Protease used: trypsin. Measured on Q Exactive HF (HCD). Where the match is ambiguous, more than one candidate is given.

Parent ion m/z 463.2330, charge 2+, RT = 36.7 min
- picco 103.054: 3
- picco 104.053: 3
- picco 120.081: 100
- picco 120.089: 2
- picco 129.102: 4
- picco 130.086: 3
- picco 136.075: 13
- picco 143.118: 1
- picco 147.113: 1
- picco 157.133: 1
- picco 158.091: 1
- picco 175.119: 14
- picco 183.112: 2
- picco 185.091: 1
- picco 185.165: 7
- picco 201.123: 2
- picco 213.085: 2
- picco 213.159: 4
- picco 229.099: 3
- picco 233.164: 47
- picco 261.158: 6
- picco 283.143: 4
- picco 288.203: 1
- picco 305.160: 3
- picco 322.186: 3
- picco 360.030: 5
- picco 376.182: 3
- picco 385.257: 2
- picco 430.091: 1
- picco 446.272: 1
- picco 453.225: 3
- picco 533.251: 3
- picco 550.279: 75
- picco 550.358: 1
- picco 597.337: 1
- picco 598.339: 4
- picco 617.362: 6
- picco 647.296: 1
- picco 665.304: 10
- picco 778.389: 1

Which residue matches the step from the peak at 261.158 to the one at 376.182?
Subtraction gives 115.024, which matches the residue mass of aspartate (D) (115.027).

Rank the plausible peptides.
FIDPMFR
Estimated confidence: 0.99
Competing matches: -

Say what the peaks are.
immonium M	104.05
immonium F	120.08
y1-NH3	158.09
y1	175.12
int DP-CO	185.09
int DP	213.09
int PM	229.10
a2	233.16
b2	261.16
y2-NH3	305.16
y2	322.19
b3	376.18
y3	453.23
y4-NH3	533.25
y4	550.28
y5-H2O	647.30
y5	665.30
y6	778.39

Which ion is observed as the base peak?
That's immonium F at m/z 120.081, in other words the immonium ion of phenylalanine.